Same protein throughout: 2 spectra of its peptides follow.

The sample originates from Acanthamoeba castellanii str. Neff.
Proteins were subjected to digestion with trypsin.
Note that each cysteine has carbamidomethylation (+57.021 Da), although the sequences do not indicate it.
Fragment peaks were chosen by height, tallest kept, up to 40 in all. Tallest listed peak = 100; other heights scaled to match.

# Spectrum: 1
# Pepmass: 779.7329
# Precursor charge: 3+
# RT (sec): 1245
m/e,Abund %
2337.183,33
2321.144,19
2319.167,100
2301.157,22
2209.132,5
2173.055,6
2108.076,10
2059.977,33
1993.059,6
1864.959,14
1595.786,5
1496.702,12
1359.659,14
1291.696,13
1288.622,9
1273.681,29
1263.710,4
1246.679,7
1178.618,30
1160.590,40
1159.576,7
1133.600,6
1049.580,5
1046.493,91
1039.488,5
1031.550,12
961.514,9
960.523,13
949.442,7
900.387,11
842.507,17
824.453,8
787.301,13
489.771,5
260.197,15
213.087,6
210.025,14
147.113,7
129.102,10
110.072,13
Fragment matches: {"147.113": "y1", "260.197": "y2", "949.442": "y8", "1046.493": "y9", "1159.576": "y10", "1288.622": "y11", "1359.659": "y12", "1496.702": "y13", "1595.786": "y14", "1864.959": "y17", "1993.059": "y18", "2108.076": "y19", "2209.132": "y20", "489.771": "b9(2+)", "1049.580": "b10", "1178.618": "b11", "1291.696": "b12", "129.102": "y1-18", "213.087": "b2-17", "824.453": "b8-17", "960.523": "b9-18", "961.514": "b9-17", "1273.681": "b12-18", "2059.977": "b19-18", "2173.055": "b20-18", "1263.710": "a12", "2337.183": "prec", "110.072": "immonium H"}
Candidate peptides:
  QTDKGLVVHAELPGCNKDDIK (confidence 99%)

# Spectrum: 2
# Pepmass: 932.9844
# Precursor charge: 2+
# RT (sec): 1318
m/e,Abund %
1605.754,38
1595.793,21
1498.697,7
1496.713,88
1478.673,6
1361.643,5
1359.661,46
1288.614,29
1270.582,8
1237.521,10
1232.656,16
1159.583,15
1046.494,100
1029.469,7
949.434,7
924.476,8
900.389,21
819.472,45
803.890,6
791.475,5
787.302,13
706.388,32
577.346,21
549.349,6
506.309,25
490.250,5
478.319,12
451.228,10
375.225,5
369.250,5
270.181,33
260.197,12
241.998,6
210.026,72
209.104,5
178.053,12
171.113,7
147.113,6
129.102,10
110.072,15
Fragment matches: {"147.113": "y1", "260.197": "y2", "375.225": "y3", "490.250": "y4", "949.434": "y8", "1046.494": "y9", "1159.583": "y10", "1288.614": "y11", "1359.661": "y12", "1496.713": "y13", "1595.793": "y14", "171.113": "b2", "270.181": "b3", "369.250": "b4", "506.309": "b5", "577.346": "b6", "706.388": "b7", "819.472": "b8", "1605.754": "b15", "129.102": "y1-18", "1029.469": "y9-17", "549.349": "a6", "791.475": "a8", "924.476": "prec-17(2+)", "209.104": "internal HA", "451.228": "internal HAEL", "110.072": "immonium H"}
Candidate peptides:
  GLVVHAELPGCNKDDIK (confidence 99%)

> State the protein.
Hsp20/alpha crystallin superfamily protein (ACA1_390590, L8GQ10).

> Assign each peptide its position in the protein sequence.
QTDKGLVVHAELPGCNKDDIK (80-100), GLVVHAELPGCNKDDIK (84-100).

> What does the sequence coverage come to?
Sequence coverage: 21/214 residues, 10%.